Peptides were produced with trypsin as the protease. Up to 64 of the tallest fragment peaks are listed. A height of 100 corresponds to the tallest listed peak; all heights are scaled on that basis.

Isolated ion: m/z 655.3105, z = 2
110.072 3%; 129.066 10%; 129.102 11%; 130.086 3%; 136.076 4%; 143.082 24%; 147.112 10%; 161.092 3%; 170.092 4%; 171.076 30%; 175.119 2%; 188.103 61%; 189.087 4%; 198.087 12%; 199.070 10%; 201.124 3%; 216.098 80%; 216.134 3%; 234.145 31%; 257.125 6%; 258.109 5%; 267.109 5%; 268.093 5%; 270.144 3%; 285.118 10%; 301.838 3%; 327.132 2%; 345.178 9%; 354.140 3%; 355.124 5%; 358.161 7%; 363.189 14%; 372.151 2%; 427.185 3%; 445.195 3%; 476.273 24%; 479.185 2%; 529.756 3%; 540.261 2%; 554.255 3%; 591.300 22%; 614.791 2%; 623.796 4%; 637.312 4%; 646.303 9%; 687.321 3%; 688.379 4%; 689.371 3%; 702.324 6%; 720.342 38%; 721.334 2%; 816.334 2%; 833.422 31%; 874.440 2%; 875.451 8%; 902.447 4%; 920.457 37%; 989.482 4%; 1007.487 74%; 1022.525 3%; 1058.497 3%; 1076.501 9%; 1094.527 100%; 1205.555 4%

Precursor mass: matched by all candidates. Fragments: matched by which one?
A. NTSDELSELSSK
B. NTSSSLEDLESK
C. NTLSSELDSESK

Final answer: B, NTSSSLEDLESK. A count of matched b and y ions gives 5 for A, 11 for B and 5 for C.

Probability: 99%
What each peak is:
* 1094.527 = y10
* 216.098 = b2
* 1007.487 = y9
* 188.103 = a2
* 720.342 = y6
* 920.457 = y8
* 833.422 = y7
* 234.145 = y2
* 171.076 = internal TS-H2O
* 476.273 = y4
* 591.300 = y5
* 363.189 = y3
* 198.087 = b2-H2O
* 129.102 = y1-H2O
* 147.112 = y1
* 199.070 = b2-NH3
* 285.118 = b3-H2O
* 1076.501 = y10-H2O
* 345.178 = y3-H2O
* 646.303 = p-H2O(2+)
* 358.161 = internal LED
* 702.324 = y6-H2O
* 989.482 = y9-H2O
* 189.087 = internal TS
* 902.447 = y8-H2O
* 445.195 = internal SLED
* 201.124 = internal SL
* 161.092 = internal TS-CO
* 216.134 = y2-H2O
* 130.086 = y1-NH3
* 816.334 = b8-H2O
* 372.151 = b4-H2O